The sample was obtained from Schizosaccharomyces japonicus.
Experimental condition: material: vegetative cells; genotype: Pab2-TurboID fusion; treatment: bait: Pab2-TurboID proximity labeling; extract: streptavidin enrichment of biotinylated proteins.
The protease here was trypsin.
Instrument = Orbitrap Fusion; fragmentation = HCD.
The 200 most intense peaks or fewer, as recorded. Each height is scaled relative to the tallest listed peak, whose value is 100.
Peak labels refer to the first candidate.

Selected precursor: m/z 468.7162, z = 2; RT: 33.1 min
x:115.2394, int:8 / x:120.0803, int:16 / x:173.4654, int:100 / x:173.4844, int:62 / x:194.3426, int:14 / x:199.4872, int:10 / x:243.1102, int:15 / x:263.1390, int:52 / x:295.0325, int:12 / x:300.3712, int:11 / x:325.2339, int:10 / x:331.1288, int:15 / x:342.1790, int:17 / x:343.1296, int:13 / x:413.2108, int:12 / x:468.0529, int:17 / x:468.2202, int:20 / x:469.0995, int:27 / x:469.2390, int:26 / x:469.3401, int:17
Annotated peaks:
mz,ion
263.1390,y2
243.1102,b2
342.1790,b3
413.2108,b4
120.0803,imm(F)
Best match: NQVAM(ox)NPF
Match confidence: 99%
PTMs: oxidation on M5 | Precursor error: +0.8 ppm | Share of listed intensity explained: 24% | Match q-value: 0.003 | Observed mass: 935.418 Da | Stretches of unproven order: N1-Q2, M5-N6, P7-F8